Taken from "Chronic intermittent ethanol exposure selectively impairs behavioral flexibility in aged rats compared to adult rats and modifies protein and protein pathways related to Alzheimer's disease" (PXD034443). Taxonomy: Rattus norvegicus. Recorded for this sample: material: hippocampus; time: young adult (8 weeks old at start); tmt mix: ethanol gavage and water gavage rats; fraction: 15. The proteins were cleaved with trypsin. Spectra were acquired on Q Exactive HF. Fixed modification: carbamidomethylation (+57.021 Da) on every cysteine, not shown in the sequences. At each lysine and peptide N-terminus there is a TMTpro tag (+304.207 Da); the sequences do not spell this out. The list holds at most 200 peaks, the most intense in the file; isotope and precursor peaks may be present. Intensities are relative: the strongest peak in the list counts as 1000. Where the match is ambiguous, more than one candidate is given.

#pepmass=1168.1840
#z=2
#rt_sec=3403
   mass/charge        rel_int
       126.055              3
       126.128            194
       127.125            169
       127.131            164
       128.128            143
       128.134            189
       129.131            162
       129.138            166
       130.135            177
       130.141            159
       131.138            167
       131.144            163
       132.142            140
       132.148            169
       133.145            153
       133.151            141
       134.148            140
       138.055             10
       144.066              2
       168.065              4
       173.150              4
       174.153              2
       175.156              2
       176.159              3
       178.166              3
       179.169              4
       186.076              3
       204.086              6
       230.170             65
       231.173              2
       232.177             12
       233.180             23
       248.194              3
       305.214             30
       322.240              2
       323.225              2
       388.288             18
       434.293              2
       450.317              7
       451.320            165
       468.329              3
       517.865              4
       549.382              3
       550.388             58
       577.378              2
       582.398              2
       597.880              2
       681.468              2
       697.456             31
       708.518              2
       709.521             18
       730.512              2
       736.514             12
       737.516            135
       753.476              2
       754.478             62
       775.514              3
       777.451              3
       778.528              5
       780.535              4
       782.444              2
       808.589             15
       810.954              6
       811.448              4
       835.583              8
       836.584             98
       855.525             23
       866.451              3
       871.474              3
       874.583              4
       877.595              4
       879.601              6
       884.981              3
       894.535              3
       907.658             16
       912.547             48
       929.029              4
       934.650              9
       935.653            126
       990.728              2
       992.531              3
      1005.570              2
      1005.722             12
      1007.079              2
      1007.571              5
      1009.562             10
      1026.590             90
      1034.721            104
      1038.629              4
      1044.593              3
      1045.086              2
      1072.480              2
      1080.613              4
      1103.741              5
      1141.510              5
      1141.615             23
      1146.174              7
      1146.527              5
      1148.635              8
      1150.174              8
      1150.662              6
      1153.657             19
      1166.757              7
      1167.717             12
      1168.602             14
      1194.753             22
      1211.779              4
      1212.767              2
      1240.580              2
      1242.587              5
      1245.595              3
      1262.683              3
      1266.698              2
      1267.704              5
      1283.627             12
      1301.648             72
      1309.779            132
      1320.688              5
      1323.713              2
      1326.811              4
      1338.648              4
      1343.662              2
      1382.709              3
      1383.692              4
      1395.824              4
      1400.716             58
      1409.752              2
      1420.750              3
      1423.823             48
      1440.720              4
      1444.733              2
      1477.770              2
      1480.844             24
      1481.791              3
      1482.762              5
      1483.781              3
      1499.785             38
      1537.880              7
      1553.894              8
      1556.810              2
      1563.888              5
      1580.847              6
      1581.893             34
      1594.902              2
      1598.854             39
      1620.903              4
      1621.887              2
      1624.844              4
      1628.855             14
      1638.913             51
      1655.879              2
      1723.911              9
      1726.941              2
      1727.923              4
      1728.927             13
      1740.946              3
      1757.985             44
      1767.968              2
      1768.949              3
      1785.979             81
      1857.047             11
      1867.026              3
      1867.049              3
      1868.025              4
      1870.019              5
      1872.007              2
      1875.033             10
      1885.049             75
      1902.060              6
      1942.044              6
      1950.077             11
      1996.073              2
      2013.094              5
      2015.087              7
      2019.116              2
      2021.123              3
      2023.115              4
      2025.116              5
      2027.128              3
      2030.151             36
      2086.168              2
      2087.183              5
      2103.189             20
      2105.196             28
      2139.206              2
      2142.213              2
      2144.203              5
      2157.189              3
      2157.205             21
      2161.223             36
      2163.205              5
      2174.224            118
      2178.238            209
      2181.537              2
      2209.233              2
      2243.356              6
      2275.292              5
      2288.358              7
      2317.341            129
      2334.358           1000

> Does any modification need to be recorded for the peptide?
None.

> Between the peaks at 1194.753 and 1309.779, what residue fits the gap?
The gap equals 115.026 and corresponds to aspartate (D), which has a residue mass of 115.027.

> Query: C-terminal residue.
K, that is, lysine.

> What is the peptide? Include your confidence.
KVVVCDNGTGFVK (very high)

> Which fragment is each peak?
tag reporter	126.128
tag reporter	128.134
tag reporter	130.135
tag reporter	127.125
tag reporter	132.148
tag reporter	131.138
tag reporter	129.138
y1	451.320
tag reporter	127.131
tag reporter	131.144
tag reporter	129.131
tag reporter	130.141
tag reporter	133.145
tag reporter	128.128
tag reporter	133.151
tag reporter	134.148
tag reporter	132.142
b1	737.516
b6	1309.779
b3	935.653
b4	1034.721
b2	836.584
y7	1026.590
b11	1785.979
b12	1885.049
y9	1301.648
y4	754.478
y10	1400.716
y2	550.388
b10	1638.913
b7	1423.823
y6	912.547
a11	1757.985
y12	1598.854
y11	1499.785
b9	1581.893
y3	697.456
intact tag	305.214
b8	1480.844
y8	1141.615
y5	855.525
b5	1194.753
a1	709.521
a3	907.658
a2	808.589
y9-H2O	1283.627
a12	1857.047
y7-NH3	1009.562
a9	1553.894
a5	1166.757
b10-H2O 2+	810.954
y12-H2O	1580.847
b9-H2O	1563.888
y11-NH3	1482.762
y10-NH3	1383.692
b10-H2O 2+ 13C	811.448
a7	1395.824
b10-H2O	1620.903
y10-H2O	1382.709
b12-H2O	1867.049
b11-NH3	1768.949
b11-NH3 2+	884.981
y6-H2O	894.535
b9-H2O 2+	782.444
y1-NH3	434.293
b10-NH3	1621.887
b11-H2O	1767.968